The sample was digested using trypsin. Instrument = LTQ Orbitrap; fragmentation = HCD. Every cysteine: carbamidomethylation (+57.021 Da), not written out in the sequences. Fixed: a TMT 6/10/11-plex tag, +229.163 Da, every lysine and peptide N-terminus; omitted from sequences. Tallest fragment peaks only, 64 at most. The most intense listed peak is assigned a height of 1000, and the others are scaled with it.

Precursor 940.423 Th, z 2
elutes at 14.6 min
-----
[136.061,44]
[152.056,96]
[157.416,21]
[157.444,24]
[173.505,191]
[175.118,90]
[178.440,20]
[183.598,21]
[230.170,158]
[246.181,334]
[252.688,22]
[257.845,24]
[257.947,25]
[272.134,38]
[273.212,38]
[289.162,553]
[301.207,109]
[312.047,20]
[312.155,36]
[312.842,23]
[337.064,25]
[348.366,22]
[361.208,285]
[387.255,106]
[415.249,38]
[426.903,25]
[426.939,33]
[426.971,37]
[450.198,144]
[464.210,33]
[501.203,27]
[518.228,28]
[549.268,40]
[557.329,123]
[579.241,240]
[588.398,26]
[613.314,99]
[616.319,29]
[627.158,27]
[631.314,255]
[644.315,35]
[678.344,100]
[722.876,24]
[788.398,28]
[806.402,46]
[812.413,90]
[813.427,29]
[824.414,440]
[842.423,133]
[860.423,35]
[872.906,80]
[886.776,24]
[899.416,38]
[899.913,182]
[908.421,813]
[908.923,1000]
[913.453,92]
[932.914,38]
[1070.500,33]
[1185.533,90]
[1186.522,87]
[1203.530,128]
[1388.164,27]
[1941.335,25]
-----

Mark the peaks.
175.118: y1+ +R | 289.162: y2+ +N | 518.228: y4+ +ND | 631.314: y5+ +I | 1203.530: y11+ | 301.207: b1+ +A | 415.249: b2+ +N | 272.134: y2-NH3+ | 501.203: y4-NH3+ | 613.314: b4-CH4SO+ | 1070.500: b9-CH4SO+ | 1185.533: b10-CH4SO+ | 273.212: a1+ | 387.255: a2+ | 908.421: precursor-CH4SO++ | 230.170: whole tag | 908.923: precursor-CH4SO++ isotope

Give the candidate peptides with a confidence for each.
ANM(+15.99)DNGNATDINDNR
Conf.: 99%
Competing matches: none close